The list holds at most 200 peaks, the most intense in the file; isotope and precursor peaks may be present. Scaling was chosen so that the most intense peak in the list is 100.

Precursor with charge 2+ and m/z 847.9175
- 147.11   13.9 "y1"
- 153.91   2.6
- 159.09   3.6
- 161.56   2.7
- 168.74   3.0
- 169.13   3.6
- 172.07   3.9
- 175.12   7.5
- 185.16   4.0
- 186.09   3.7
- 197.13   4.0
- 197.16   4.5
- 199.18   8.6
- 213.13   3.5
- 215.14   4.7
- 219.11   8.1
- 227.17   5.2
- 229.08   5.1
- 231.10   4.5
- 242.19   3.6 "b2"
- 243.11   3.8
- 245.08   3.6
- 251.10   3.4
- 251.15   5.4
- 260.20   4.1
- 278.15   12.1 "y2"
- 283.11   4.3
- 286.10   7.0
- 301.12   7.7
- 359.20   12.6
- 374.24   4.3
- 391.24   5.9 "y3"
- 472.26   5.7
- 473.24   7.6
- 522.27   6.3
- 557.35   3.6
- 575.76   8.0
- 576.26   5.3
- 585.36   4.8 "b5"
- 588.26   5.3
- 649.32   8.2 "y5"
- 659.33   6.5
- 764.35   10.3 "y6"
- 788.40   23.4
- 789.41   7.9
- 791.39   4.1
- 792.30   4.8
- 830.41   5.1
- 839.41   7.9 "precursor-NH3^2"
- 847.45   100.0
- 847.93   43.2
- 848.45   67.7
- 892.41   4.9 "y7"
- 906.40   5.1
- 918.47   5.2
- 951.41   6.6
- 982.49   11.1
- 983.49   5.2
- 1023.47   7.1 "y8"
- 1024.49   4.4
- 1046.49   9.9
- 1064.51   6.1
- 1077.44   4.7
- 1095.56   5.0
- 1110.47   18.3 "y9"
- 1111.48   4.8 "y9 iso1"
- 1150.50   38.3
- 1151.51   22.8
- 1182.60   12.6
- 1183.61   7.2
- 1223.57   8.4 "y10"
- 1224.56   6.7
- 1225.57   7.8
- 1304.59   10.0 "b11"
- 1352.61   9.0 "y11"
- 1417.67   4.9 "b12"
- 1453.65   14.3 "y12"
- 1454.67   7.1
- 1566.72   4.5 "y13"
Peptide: KLTELSMQDEELMK (confidence 99%)
Mods: none
Elemental formula: C71H123N17O26S2
Mass error: -3.7 ppm
Backbone bonds with an ion: 12 of 13
From protein: Mitochondrial import inner membrane translocase subunit Tim10 (TIMM10, P62072)
Taxon: Homo sapiens
Neutral mass: 1693.820 Da

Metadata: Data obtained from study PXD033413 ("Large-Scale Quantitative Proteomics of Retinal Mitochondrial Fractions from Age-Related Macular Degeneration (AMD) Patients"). Material from Homo sapiens was analysed. Experimental condition: material: retinal pigment epithelium, organelle-enriched fraction; clinical group: early AMD (Minnesota Grading System stage 2). The proteins had been digested by trypsin. Instrument for these spectra: Orbitrap Fusion Lumos.